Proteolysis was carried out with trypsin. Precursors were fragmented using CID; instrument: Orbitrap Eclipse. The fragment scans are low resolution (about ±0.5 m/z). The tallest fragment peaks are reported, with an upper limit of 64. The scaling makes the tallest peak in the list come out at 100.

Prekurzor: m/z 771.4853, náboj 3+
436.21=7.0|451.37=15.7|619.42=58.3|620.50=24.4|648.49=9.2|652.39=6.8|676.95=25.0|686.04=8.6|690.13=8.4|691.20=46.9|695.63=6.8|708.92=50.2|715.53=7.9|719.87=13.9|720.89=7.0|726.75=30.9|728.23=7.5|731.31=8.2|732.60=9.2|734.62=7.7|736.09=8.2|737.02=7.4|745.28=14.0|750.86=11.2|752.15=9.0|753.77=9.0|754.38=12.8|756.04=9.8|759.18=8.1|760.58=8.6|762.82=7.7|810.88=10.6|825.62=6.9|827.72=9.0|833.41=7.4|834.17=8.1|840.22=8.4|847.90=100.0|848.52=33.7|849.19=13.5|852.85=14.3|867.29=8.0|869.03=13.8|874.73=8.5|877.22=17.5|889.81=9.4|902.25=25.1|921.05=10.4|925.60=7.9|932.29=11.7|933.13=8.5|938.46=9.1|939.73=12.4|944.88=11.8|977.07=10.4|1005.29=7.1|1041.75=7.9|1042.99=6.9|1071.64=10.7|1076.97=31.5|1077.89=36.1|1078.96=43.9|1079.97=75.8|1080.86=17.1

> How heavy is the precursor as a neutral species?
2311.434 Da, which is the difference m/z − 1.00728 multiplied by 3.

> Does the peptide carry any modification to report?
Yes. Present: a TMTpro tag on the N-terminus, carbamidomethylation on C6, a TMTpro tag on K9 and a TMTpro tag on K12.

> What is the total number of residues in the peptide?
The peptide is 12 residues long.

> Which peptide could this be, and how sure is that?
[TMTpro]-MVILLC[Carbamidomethyl]NLK[TMTpro]PAK[TMTpro]
Conf.: 0.95

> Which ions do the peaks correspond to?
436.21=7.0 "b1"|451.37=15.7 "y1"|619.42=58.3 "y3"|620.50=24.4 "?"|648.49=9.2 "b3"|652.39=6.8 "?"|676.95=25.0 "?"|686.04=8.6 "?"|690.13=8.4 "?"|691.20=46.9 "?"|695.63=6.8 "?"|708.92=50.2 "?"|715.53=7.9 "?"|719.87=13.9 "y7 2+"|720.89=7.0 "?"|726.75=30.9 "?"|728.23=7.5 "?"|731.31=8.2 "?"|732.60=9.2 "?"|734.62=7.7 "?"|736.09=8.2 "?"|737.02=7.4 "?"|745.28=14.0 "?"|750.86=11.2 "?"|752.15=9.0 "?"|753.77=9.0 "?"|754.38=12.8 "?"|756.04=9.8 "?"|759.18=8.1 "?"|760.58=8.6 "?"|762.82=7.7 "?"|810.88=10.6 "?"|825.62=6.9 "?"|827.72=9.0 "?"|833.41=7.4 "y9 2+"|834.17=8.1 "?"|840.22=8.4 "?"|847.90=100.0 "b9 2+"|848.52=33.7 "?"|849.19=13.5 "?"|852.85=14.3 "?"|867.29=8.0 "?"|869.03=13.8 "?"|874.73=8.5 "b5"|877.22=17.5 "?"|889.81=9.4 "y10 2+"|902.25=25.1 "?"|921.05=10.4 "?"|925.60=7.9 "?"|932.29=11.7 "?"|933.13=8.5 "?"|938.46=9.1 "?"|939.73=12.4 "?"|944.88=11.8 "?"|977.07=10.4 "?"|1005.29=7.1 "?"|1041.75=7.9 "?"|1042.99=6.9 "?"|1071.64=10.7 "?"|1076.97=31.5 "?"|1077.89=36.1 "?"|1078.96=43.9 "?"|1079.97=75.8 "?"|1080.86=17.1 "?"